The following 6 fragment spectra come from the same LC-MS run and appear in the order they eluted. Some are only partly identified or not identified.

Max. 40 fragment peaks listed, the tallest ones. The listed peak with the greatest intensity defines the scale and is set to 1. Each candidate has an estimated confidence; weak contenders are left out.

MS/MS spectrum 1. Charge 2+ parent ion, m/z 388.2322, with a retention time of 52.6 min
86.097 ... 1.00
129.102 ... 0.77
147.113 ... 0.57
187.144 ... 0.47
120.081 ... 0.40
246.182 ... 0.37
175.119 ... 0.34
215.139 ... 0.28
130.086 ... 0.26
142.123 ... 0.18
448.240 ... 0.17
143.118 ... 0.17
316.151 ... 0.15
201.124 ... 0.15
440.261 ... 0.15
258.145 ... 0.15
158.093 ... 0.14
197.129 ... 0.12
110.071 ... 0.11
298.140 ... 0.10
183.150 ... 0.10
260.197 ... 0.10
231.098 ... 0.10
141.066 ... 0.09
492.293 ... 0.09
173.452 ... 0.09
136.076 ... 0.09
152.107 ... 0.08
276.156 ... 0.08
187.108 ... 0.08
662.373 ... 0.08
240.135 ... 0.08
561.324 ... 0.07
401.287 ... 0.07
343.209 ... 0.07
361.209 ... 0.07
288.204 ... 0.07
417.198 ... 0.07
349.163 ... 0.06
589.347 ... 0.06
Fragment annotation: imm. L/I (86.10), y1-H2O+ (129.10), y1-NH3+ (130.09), y1+ (147.11), a2+ (187.14), b2-H2O+ (197.13), internal IS (201.12), b2+ (215.14), y2+ (246.18), internal ISD-H2O (298.14), internal ISD (316.15), y3+ (361.21), internal TISD (417.20), y4+ (448.24), y5+ (561.32), y6+ (662.37)
Ranked matches:
#1 LTISDVK (prob. 0.98)

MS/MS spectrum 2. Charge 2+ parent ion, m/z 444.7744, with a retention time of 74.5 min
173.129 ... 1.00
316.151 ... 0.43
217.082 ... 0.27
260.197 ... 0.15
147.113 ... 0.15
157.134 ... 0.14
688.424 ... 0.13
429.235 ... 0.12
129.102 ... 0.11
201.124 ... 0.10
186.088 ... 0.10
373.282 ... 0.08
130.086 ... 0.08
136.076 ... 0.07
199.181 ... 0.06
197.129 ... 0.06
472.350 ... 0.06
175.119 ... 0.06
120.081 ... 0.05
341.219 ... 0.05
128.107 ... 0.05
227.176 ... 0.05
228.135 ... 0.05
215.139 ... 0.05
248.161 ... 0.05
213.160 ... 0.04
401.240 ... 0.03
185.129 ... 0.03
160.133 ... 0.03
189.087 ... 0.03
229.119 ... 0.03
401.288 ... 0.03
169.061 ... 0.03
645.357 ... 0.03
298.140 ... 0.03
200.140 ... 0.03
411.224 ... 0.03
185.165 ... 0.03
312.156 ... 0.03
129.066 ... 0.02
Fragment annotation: y1-H2O+ (129.10), y1-NH3+ (130.09), y1+ (147.11), a2+ (173.13), internal VL-CO (185.17), internal SE-CO (189.09), internal LL-CO (199.18), b2+ (201.12), internal VL (213.16), internal SE (217.08), internal LL (227.18), internal EV (229.12), y2+ (260.20), internal SEV-H2O (298.14), internal SEV (316.15), y3+ (373.28), internal LSEV (429.24), y4+ (472.35), y6+ (688.42)
Ranked matches:
#1 SLSEVLLK (prob. 0.85)

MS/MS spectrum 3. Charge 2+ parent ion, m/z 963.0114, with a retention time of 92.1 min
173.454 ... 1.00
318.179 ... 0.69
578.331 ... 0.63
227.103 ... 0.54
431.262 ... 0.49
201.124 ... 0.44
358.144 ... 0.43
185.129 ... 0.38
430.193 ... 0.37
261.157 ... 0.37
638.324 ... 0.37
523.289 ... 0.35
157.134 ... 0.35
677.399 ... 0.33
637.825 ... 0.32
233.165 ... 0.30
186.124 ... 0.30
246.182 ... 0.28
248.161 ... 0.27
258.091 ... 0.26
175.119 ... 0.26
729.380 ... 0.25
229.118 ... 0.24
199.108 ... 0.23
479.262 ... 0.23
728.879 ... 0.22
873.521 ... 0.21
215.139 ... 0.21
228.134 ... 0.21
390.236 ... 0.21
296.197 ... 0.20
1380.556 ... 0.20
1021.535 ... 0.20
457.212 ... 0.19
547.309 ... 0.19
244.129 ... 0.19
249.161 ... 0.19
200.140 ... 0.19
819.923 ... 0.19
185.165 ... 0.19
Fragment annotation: none made
Ranked matches: unidentified

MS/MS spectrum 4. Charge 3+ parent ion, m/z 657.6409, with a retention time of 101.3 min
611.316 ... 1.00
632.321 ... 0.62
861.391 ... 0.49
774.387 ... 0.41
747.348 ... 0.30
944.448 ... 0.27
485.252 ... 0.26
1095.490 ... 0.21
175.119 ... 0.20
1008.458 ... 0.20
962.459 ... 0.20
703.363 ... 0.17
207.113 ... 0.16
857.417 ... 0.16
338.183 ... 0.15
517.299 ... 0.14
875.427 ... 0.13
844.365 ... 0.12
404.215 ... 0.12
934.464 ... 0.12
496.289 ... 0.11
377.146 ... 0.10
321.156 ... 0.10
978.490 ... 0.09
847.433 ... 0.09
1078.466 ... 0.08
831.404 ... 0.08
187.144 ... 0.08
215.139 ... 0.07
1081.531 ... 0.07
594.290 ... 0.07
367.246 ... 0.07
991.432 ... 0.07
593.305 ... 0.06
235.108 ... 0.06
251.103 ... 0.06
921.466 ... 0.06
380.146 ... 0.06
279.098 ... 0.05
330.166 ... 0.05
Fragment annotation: none made
Ranked matches: no reliable match
Some peaks fit a peptide that may have been co-isolated: RPIEDYTSFNDFFYR (3+), giving y1+ (175.12), y2+ (338.18), b3+ (367.25), y3+ (485.25), b4+ (496.29), b5+ (611.32), y4+ (632.32), y5+ (747.35), y6+ (861.39), b7+ (875.43), b8+ (962.46), y7+ (1008.46), y8+ (1095.49)

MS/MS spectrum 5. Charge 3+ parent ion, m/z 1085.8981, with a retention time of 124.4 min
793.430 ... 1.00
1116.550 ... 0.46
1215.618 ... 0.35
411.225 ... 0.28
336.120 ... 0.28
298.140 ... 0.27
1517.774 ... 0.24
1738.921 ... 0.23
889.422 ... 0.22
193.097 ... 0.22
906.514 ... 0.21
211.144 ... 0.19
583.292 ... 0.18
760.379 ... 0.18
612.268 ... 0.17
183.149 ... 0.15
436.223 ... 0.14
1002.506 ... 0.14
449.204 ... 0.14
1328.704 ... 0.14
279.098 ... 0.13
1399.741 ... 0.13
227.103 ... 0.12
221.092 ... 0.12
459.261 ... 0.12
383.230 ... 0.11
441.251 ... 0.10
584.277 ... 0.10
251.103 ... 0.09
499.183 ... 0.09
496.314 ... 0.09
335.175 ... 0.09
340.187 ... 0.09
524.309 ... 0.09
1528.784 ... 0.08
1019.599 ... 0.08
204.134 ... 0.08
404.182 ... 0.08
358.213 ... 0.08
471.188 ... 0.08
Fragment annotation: none made
Ranked matches: no peptide assigned

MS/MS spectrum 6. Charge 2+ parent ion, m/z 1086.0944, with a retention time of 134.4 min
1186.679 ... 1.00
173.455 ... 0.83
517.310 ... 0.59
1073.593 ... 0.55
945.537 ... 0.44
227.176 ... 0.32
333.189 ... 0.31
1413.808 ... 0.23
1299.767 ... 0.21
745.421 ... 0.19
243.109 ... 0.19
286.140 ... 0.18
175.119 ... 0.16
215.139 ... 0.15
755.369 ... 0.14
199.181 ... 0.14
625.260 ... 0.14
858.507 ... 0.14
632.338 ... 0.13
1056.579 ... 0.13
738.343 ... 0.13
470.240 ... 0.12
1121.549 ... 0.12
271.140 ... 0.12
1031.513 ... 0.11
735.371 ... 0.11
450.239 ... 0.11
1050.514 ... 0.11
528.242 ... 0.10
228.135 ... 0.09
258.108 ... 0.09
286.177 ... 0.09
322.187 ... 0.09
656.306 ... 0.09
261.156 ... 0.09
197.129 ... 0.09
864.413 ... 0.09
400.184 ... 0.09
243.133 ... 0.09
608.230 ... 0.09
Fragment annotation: none made
Ranked matches: no peptide assigned

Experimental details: This sample is of Fusobacterium nucleatum subsp. nucleatum ATCC 23726 origin. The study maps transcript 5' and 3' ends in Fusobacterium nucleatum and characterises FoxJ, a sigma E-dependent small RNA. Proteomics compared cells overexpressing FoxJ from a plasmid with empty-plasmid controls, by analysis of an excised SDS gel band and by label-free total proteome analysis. Experimental condition: strain: ATCC 23726; material: cells; genome: NZ_CP028109.1. Digestion enzyme: trypsin. For these measurements the instrument was Orbitrap Fusion and fragmentation was done by HCD.